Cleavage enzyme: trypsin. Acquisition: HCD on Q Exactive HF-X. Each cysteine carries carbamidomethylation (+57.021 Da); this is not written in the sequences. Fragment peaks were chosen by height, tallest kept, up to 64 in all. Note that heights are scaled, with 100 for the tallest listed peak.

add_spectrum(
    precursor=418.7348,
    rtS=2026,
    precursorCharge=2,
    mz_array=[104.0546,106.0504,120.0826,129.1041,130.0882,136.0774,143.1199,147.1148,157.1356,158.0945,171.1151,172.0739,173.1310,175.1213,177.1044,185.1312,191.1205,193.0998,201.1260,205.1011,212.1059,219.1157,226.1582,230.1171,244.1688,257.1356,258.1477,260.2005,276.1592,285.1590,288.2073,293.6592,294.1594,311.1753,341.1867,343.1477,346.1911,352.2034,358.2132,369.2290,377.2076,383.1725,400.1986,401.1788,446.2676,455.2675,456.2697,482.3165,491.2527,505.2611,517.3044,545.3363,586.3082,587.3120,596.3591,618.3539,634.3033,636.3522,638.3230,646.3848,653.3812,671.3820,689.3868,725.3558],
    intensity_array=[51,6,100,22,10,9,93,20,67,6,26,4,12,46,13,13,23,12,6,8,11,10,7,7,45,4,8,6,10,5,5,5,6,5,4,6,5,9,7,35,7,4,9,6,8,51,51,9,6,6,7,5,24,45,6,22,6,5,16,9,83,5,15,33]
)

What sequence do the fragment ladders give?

Given a precursor m/z of 418.7348 and a charge of 2+, the neutral mass equals 835.455 Da.

y ladder as read from the C-terminus, with water plus a proton (19.018) as the base:
y1 147.1148: +128.0970 = K
y2 276.1592: +129.0444 = E
y4 446.2676: +170.1084 = a mass that would fit A + V, or G + L/I
y5 517.3044: +71.0368 = A
y6 618.3539: +101.0495 = T
y7 689.3868: +71.0329 = A
Between the last y ion and the whole peptide (MH+): 147.08 = F

Reading, N- to C-terminus: FATA[170.1084]EK (unresolved stretches are given as masses).

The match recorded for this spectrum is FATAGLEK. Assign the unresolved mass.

- GL: calculated 170.106, observed 170.1084
Calculated mass 835.444 Da; observed 835.455 Da.

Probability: 99%
Peaks accounted for: 120.0826 immonium F, 191.1205 a2, 129.1041 y1-H2O, 618.3539 y6, 147.1148 y1, 689.3868 y7, 212.1059 TAG-H2O internal, 130.0882 y1-NH3, 219.1157 b2, 276.1592 y2, 446.2676 y4, 258.1477 y2-H2O, 517.3044 y5, 230.1171 TAG internal, 671.3820 y7-H2O
Probably co-isolated: AIGNLPPR, charge 2, m/z 419.26; its peaks: 175.1213 y1, 185.1312 b2, 369.2290 y3, 482.3165 y4, 596.3591 y5, 653.3812 y6